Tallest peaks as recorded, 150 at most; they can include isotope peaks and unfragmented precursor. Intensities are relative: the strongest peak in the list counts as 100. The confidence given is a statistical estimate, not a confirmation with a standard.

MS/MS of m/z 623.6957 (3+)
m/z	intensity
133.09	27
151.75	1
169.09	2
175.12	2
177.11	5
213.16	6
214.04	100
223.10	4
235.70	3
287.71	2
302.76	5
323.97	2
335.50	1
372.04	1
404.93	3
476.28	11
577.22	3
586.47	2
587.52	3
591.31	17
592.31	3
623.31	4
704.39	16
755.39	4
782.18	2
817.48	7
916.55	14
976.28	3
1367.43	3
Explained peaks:
m/z 175.12: y1 +R
m/z 476.28: y4 +SIT
m/z 591.31: y5 +D
m/z 704.39: y6 +L
m/z 817.48: y7 +L
m/z 916.55: y8 +V
m/z 213.16: b2 +LV
m/z 755.39: b7
m/z 592.31: y5 13C
Best match: LVELGQDVVVLLDSITR
Confidence in the match: high, 99%
Formula: C83H145N21O27
Monoisotopic mass: 1868.0619 Da
Precursor mass error: +1.8 ppm
Measured neutral mass: 1868.065 Da

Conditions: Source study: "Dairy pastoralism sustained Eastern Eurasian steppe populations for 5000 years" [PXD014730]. Cleavage enzyme: trypsin. Spectra were acquired on Q Exactive.